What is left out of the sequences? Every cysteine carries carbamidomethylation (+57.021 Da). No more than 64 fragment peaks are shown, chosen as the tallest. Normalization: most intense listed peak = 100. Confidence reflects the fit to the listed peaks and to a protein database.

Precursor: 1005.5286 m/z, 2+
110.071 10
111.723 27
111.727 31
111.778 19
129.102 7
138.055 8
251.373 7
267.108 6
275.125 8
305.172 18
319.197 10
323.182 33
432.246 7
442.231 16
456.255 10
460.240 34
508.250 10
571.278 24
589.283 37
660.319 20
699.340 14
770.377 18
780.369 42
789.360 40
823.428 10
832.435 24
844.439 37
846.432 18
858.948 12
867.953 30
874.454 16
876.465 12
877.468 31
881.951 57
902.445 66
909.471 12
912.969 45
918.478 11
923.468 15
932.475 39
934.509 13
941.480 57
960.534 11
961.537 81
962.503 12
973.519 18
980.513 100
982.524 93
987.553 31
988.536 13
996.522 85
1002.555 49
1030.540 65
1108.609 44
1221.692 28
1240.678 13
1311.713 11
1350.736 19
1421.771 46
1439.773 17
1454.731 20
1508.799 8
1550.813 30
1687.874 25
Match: KGHHEAEIKPLAQS(+27.99)HATK (0.50); KGHHEAELKPLAQS(+27.99)HATK (0.40)
Mass alone cannot separate the I and L versions.
Assignments for the leading candidate: 110.071 Imm-H, 129.102 y1-H2O, 267.108 int. HE, 275.125 int. HH, 305.172 b3-H2O, 319.197 y3, 323.182 b3, 432.246 a4, 442.231 b4-H2O, 456.255 y4, 460.240 b4, 571.278 y5, 589.283 b5, 660.319 b6, 699.340 y6, 770.377 y7, 789.360 b7, 844.439 y15++, 846.432 b15++, 874.454 a8, 881.951 b16++, 902.445 b8, 912.969 y16++, 923.468 b17-H2O++, 932.475 b17++, 941.480 y17++, 962.503 y9-H2O, 980.513 y9, 996.522 prec-H2O++, 1030.540 b9, 1108.609 y10, 1221.692 y11, 1240.678 b11, 1311.713 b12, 1350.736 y12, 1421.771 y13, 1439.773 b13, 1550.813 y14, 1687.874 y15

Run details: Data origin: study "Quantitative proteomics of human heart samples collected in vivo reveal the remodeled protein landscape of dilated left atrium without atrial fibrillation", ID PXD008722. The sample originates from Homo sapiens. Sample conditions: material: right atrium biopsy; clinical group: mitral valve regurgitation; fraction: 3. The digesting enzyme was trypsin. Setup: Q Exactive, HCD.